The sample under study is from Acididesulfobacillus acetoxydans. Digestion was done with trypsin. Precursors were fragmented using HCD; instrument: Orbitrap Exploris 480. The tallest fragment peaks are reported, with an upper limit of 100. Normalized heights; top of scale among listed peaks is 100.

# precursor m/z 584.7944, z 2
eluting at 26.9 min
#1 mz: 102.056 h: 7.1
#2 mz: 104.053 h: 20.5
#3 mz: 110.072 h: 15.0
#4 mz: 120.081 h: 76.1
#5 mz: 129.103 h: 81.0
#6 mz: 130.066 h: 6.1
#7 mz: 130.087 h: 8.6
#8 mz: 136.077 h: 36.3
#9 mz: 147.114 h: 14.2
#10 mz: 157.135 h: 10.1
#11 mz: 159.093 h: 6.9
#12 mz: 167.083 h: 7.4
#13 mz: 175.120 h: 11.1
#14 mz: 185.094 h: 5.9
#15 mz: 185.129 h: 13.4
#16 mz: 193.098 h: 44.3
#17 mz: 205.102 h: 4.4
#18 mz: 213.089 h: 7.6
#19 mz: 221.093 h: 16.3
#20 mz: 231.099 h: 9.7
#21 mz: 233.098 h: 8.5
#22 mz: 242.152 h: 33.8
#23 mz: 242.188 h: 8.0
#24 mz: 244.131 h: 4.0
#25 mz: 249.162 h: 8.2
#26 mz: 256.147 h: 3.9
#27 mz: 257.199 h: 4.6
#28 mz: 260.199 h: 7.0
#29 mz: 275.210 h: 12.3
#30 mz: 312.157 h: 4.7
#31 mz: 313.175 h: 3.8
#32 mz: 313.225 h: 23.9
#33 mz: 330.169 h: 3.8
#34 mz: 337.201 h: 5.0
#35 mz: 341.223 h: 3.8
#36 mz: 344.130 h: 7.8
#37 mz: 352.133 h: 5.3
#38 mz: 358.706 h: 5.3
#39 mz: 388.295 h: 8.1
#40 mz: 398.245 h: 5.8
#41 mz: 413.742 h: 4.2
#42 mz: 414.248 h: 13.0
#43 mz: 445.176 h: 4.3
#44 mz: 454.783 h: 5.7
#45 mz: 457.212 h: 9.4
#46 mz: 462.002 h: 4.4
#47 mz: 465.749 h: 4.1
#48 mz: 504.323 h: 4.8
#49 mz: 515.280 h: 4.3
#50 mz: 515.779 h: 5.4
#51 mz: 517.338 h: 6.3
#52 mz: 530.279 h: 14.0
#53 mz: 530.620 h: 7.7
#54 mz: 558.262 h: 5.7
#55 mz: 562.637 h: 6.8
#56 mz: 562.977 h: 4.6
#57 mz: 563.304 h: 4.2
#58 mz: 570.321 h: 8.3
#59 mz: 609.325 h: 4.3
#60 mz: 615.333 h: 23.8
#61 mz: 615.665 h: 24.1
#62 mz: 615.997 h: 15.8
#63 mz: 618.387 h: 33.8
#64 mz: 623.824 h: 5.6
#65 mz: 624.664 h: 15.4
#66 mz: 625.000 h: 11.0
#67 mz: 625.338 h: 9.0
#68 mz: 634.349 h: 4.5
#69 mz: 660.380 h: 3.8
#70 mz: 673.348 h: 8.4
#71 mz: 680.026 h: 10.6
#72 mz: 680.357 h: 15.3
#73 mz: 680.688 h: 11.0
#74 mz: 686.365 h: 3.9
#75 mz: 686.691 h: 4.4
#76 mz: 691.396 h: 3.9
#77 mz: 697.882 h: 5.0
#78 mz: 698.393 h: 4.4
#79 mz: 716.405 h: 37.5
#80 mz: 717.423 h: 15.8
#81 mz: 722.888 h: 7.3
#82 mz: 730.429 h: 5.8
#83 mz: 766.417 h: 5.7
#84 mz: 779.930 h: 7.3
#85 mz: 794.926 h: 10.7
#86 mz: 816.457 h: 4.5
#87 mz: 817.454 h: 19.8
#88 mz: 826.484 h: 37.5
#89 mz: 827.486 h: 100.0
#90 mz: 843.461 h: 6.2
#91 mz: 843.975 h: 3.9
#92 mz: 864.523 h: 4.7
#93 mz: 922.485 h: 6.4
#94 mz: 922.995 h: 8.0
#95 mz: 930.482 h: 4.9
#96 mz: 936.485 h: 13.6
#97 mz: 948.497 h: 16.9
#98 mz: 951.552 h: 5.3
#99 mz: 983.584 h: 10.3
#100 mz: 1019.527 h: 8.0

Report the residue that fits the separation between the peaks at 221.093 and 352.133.
Gap: 131.040 | Match: methionine (M) | Residue mass: 131.040

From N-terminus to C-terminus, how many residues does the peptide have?
Length: 10 residues.

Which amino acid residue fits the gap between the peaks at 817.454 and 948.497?
With a residue mass of 131.040, methionine (M) matches the gap of 131.043.

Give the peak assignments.
* 104.053 = immonium M
* 129.103 = y1-H2O
* 130.087 = y1-NH3
* 136.077 = immonium Y
* 147.114 = y1
* 193.098 = a2
* 221.093 = b2
* 242.188 = y2-H2O
* 260.199 = y2
* 344.130 = PDM internal
* 352.133 = b3
* 358.706 = y6++
* 445.176 = MTPD internal
* 457.212 = PDMI internal
* 465.749 = y8-H2O++
* 504.323 = y4
* 698.393 = y6-H2O
* 716.405 = y6
* 817.454 = y7
* 930.482 = y8-H2O
* 948.497 = y8

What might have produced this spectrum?
GYMTPDMIIK
Assignment confidence: almost certain, 99%
Likely co-fragmented peptide: LAGVPAELLQR (2+, m/z 583.85): y1 175.120, b2 185.129, b3 242.152, b4 341.223, y7 826.484, b9 864.523